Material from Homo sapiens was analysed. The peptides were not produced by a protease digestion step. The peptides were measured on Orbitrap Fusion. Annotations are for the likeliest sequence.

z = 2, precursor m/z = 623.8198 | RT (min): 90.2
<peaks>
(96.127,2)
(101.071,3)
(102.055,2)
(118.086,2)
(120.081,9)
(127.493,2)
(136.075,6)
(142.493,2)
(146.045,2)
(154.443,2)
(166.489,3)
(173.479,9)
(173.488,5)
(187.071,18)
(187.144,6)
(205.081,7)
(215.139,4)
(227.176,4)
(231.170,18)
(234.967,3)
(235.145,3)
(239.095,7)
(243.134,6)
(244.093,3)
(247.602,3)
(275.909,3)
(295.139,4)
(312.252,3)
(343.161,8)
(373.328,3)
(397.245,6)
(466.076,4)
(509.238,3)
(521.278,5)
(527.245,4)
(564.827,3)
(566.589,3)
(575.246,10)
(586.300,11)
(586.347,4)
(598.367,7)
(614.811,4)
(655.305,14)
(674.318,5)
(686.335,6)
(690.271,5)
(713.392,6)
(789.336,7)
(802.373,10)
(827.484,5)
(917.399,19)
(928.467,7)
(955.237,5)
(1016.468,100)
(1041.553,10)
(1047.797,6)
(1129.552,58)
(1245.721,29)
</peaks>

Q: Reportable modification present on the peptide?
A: The answer is no.

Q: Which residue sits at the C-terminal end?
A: It is valine (V).

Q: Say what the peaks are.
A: y1 = 118.086; y2 = 231.170; b3 = 343.161; b5 = 527.245; b6 = 655.305; b7 = 802.373; b8 = 917.399; b9 = 1016.468; b10 = 1129.552; b5-H2O = 509.238; precursor-H2O^2 = 614.811; int(QD) = 244.093; int(PSQFD) = 575.246; int(PSQFDV) = 674.318; imm Q = 101.071; imm F = 120.081

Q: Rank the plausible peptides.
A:
1) VQDPSQFDVLV (99%)

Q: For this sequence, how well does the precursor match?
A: Error +0.7 ppm vs. calculated m/z 623.8193.

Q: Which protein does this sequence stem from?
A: Isocitrate dehydrogenase [NAD] subunit alpha, mitochondrial (IDH3A, P50213), residues 240 to 250.

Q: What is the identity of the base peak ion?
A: At m/z 1016.468: b9, corresponding to the first 9 residues (VQDPSQFDV), charge 1+.